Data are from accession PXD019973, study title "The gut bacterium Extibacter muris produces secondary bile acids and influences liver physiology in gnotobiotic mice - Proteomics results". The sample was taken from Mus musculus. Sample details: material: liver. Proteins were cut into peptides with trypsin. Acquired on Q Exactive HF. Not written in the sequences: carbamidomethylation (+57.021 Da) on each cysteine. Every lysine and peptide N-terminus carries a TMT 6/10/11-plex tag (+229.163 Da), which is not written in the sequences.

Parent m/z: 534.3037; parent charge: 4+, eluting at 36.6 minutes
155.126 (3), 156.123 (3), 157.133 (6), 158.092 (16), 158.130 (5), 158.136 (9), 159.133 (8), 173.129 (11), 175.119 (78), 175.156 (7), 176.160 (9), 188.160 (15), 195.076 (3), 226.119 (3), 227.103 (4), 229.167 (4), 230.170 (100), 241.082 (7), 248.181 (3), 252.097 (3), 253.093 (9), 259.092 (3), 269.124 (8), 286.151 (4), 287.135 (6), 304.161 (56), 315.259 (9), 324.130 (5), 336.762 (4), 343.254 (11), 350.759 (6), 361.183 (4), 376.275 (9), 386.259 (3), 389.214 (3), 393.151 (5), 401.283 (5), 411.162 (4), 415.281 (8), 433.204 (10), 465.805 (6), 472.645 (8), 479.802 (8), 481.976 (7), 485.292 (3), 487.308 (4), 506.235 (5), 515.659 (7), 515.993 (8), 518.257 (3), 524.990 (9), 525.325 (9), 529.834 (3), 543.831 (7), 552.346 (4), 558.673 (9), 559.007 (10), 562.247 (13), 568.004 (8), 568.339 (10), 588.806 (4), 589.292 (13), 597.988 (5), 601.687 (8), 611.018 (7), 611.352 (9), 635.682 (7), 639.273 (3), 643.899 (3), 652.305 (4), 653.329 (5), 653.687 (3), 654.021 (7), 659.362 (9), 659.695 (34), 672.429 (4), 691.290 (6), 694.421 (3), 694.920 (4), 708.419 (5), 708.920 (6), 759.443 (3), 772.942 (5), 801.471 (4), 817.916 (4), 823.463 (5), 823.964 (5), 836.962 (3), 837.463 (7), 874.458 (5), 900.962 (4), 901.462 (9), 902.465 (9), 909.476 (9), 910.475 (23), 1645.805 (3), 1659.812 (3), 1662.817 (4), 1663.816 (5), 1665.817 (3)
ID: LKEEQKEEEER
Est. probability: 0.99
Modified residues: only the fixed ones; Molecular formula: C83[13C]12H159N20[15N]3O31; Precursor mass error: -1.4 ppm; Cleavages seen: 10 of 10; Protein: DDRGK domain-containing protein 1 (Ddrgk1, Q80WW9); Residues: 166-176; Neutral mass: 2133.186 Da; Order taken from the database: none
Assigned peaks:
ion	m/z
y1-NH3	158.09
y1	175.12
whole tag	230.17
y2-H2O	286.15
y2-NH3	287.14
y2	304.16
a1	315.26
b1	343.25
b2++	350.76
b3++	415.28
y3	433.20
b4++	479.80
b6+++	481.98
b7+++	524.99
b7+++ isotope	525.33
b5++	543.83
y4	562.25
b8+++	568.00
b8+++ isotope	568.34
y7++	588.81
y10+++	597.99
b9+++	611.02
b9+++ isotope	611.35
y8++	653.33
y5	691.29